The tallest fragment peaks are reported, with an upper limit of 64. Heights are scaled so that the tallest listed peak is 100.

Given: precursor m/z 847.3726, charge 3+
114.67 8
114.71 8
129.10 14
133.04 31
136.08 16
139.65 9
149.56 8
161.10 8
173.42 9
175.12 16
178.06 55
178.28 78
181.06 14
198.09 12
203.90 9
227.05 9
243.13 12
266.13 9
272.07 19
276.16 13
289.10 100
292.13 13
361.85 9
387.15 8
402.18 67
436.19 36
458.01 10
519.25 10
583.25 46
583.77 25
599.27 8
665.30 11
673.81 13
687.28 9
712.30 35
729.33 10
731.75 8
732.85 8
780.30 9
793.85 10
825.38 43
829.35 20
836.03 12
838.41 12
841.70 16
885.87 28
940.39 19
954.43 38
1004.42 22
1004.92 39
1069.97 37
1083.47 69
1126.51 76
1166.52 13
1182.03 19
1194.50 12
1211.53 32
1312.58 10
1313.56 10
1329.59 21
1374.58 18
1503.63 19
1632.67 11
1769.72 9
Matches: {"C(+57.02)QLLQQHEEYQEELEFC(+57.02)EK": "99%"}
Mods: carbamidomethylation on C1 and carbamidomethylation on C17
Chemical formula: C108H162N28O39S2
Calculated mass: 2539.0995 Da
Matched intensity: 71%
Bond coverage: 14 of 18
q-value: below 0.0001
Protein match: Hsp70-binding protein 1 (HSPBP1, Q9NZL4)
Precursor neutral mass: 2539.096 Da
Stretches of unproven order: C1-Q2, L4-Q6, E18-K19
Ion assignments: 276.16 y2+; 436.19 y3+; 583.25 y4+; 292.13 y4++; 712.30 y5+; 825.38 y6+; 954.43 y7+; 1083.47 y8+; 1211.53 y9+; 1374.58 y10+; 1503.63 y11+; 1632.67 y12+; 1769.72 y13+; 1069.97 y16++; 1126.51 y17++; 289.10 b2+; 402.18 b3+; 519.25 b8++; 1166.52 b9+; 583.77 b9++; 1329.59 b10+; 665.30 b10++; 729.33 b11++; 793.85 b12++; 129.10 y1-H2O+; 1194.50 y9-NH3+; 940.39 y14-H2O++; 1004.42 y15-H2O++; 1004.92 y15-NH3++; 1182.03 y18-NH3++; 272.07 b2-NH3+; 133.04 a1+; 841.70 prec-NH3+++; 243.13 int. EL; 266.13 int. QH; 387.15 int. QEE; 136.08 Y immonium

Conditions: Sample: Homo sapiens. Conditions of this sample: strain: U2OS; material: cells; genotype: overexpression of TMEM55B-GFP; extract: GFP immunoprecipitation, gel bands. Proteolytic enzyme: trypsin. The measurements used Orbitrap Fusion Lumos as the mass spectrometer and HCD for fragmentation.